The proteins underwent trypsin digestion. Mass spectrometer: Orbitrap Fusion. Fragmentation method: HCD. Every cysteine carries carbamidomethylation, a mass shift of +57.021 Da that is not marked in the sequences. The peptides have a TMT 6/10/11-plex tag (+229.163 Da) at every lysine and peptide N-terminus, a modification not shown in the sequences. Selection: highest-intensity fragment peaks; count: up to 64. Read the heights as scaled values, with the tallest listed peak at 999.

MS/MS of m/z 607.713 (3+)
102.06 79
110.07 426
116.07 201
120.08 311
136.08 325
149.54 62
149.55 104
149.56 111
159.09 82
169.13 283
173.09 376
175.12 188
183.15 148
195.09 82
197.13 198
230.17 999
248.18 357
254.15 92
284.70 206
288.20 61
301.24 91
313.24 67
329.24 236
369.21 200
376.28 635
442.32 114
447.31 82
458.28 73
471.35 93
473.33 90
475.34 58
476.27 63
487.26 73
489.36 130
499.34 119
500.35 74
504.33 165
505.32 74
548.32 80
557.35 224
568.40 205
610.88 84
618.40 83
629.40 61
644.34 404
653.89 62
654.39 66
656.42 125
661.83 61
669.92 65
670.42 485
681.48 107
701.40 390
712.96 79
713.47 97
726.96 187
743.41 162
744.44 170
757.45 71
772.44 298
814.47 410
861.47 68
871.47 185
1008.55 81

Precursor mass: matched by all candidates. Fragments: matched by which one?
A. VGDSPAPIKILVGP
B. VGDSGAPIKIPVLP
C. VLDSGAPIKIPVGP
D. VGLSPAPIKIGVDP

Choose C, VLDSGAPIKIPVGP.

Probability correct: 99%
Matched peaks: 116.07 (y1+), 173.09 (y2+), 230.17 (tag ion), 254.15 (y3-H2O+), 301.24 (a1+), 329.24 (b1+), 369.21 (y4+), 442.32 (b2+), 557.35 (b3+), 568.40 (internal PIK), 670.42 (b9++), 681.48 (internal PIKI), 701.40 (b5+), 726.96 (b10++), 744.44 (a6+), 772.44 (b6+)